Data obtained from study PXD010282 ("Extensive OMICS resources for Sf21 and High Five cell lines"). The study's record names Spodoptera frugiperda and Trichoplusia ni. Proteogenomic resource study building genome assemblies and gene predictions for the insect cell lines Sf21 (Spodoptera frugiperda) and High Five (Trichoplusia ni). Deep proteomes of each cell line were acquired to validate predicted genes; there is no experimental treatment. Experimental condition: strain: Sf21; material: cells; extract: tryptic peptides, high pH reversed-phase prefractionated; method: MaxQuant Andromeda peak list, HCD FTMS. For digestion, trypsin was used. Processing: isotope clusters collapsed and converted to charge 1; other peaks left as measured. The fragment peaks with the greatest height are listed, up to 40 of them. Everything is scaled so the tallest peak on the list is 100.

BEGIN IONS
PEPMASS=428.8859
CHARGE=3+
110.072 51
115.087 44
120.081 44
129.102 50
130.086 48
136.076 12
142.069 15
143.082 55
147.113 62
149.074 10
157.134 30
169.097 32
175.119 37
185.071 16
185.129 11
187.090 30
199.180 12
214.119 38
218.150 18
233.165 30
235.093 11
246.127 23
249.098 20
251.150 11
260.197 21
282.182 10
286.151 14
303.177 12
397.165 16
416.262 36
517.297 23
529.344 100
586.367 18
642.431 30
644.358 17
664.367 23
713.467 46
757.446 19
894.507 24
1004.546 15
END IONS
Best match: MMQHLDTPAIK, near certain, 99%
Mods: none
Precursor mass error: -0.6 ppm
Share of listed intensity explained: 30%
Backbone bonds with an ion: 5 of 10
From protein: ER membrane protein complex subunit 8/9 homolog (LOC118272549, A0A2H1VL28)
Residues: 127-137
Protein's organism: Spodoptera frugiperda
Annotation: 110.072 [immonium H], 129.102 [y(1)-H2O], 130.086 [y(1)-NH3], 147.113 [y(1)], 235.093 [a(2)], 260.197 [y(2)], 282.182 [PAI internal], 397.165 [MQH internal], 644.358 [y(6)], 757.446 [y(7)], 894.507 [y(8)], 1004.546 [y(9)-H2O]